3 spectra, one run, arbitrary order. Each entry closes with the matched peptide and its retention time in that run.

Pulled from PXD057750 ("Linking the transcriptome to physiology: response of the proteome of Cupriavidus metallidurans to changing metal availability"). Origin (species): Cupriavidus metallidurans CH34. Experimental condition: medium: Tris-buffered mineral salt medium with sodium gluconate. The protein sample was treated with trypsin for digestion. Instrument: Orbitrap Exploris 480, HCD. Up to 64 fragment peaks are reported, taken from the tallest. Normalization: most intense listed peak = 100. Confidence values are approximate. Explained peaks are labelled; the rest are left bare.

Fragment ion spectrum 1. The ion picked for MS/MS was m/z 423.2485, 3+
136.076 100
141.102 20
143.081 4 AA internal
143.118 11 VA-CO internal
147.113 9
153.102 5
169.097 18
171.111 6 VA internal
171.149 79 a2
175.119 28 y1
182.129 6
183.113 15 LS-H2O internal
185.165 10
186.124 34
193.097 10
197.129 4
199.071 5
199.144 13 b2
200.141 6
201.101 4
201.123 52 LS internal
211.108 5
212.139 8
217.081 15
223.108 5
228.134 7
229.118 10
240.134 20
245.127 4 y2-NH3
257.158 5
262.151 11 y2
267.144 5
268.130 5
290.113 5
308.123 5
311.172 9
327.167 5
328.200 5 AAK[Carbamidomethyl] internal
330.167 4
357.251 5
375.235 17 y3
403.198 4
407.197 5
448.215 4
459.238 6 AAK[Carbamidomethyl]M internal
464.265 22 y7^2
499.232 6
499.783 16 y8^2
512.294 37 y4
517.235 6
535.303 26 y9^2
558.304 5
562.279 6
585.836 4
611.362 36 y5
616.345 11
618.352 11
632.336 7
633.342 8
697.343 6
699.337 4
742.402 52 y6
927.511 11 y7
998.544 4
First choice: VVAAK[Carbamidomethyl]MVHLSR
Probability: 90%
Also possible: none in contention
Elution time: 35.0 minutes

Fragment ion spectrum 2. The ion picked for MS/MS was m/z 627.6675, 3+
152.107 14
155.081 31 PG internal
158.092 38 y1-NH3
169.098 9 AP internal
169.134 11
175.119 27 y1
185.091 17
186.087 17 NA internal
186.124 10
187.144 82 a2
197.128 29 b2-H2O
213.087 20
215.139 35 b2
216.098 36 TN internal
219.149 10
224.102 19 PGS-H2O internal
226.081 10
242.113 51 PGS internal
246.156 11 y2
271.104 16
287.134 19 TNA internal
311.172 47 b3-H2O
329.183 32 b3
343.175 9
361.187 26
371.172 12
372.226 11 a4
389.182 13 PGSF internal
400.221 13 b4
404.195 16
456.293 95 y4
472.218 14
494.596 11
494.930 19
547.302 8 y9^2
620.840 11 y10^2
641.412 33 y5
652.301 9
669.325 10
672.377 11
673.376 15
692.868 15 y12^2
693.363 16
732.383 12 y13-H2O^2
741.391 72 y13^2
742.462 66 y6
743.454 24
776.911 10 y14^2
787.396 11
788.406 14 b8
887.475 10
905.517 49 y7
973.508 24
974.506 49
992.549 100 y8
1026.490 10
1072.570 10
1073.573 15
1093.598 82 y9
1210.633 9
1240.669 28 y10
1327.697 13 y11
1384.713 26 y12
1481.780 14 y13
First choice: LTNAPGSFTSYTK[Carbamidomethyl]PIAR
Probability: 90%
Also possible: none in contention
Elution time: 63.4 minutes

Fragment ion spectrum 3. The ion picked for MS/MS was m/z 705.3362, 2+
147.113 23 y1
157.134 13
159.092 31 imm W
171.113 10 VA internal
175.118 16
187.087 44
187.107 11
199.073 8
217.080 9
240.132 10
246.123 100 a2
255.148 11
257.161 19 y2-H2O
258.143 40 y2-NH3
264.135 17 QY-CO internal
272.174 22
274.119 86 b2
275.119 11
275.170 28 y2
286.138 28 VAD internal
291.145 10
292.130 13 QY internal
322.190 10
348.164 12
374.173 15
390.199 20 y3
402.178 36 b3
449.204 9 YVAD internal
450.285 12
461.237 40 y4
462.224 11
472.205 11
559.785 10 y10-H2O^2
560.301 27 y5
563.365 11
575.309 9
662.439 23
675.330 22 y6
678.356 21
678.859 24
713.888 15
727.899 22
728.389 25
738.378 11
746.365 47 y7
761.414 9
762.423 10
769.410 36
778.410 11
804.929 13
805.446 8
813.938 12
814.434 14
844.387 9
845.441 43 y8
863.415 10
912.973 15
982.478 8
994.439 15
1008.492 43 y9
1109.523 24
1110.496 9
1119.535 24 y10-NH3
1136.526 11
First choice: SWQYVADVAN[Deamidated]QK
Probability: 99%
Also possible: none in contention
Elution time: 69.3 minutes